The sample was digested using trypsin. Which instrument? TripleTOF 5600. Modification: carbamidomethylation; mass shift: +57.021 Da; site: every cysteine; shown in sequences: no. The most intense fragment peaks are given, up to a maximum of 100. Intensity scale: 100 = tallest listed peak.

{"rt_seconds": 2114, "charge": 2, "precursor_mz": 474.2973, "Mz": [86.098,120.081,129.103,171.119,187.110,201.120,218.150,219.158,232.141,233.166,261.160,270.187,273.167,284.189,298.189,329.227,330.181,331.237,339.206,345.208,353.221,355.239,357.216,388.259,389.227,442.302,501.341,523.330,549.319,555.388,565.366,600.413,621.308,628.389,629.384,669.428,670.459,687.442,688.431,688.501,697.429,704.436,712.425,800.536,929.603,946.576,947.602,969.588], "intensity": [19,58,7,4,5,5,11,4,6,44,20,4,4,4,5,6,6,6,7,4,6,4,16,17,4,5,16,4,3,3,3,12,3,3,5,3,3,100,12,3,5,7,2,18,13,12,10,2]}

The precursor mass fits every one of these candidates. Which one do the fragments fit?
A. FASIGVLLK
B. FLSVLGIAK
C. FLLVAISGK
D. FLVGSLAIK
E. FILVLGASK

Option B: FLSVLGIAK. b and y ions that find a matching peak: 1 for A, 8 for B, 3 for C, 4 for D and 3 for E.

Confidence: very high, 99%
Peaks accounted for: y7 687.442, F immonium 120.081, a2 233.166, b2 261.160, L/I immonium 86.098, y8 800.536, y4 388.259, internal SVLG 357.216, y5 501.341, y6 600.413, y2 218.150, p 947.602, y1-H2O 129.103, b3-H2O 330.181, y3 331.237, internal SV 187.110, y2-NH3 201.120, internal LGIA 355.239, y7-H2O 669.428